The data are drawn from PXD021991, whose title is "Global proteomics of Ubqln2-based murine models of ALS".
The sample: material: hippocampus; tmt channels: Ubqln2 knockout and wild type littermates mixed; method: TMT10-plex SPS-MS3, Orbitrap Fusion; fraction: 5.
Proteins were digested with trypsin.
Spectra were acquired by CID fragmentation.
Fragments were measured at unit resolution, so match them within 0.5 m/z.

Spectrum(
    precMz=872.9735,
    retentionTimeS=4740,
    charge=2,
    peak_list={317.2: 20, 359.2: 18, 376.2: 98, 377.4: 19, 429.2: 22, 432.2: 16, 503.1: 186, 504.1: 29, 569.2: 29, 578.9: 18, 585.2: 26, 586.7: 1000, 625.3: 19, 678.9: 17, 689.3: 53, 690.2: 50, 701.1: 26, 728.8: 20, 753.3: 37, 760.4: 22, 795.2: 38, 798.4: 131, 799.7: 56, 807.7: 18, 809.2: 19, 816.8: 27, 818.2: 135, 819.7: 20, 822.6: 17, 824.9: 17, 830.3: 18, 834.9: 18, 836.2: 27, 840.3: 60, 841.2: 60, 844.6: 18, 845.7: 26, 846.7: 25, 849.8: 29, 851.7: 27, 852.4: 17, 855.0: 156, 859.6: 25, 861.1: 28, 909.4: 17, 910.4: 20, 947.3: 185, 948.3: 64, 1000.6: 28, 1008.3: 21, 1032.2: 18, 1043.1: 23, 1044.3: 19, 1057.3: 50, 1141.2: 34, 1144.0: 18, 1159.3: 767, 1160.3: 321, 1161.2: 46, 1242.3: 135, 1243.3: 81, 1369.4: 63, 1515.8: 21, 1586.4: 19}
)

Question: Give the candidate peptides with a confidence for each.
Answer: (tmt)-SADSVEEPDPLK(tmt) (near certain, 99%)

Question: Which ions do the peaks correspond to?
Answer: y1 (376.2), b3 (503.1), b3 isotope (504.1), y3 (586.7), b5 (689.3), y5 (798.4), b6 (818.2), y6-NH3 (910.4), b7 (947.3), b7 isotope (948.3), b9 (1159.3), b9 isotope (1160.3), y9 (1242.3), y9 isotope (1243.3), b11 (1369.4)

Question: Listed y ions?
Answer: y1, y3, y5 and y9.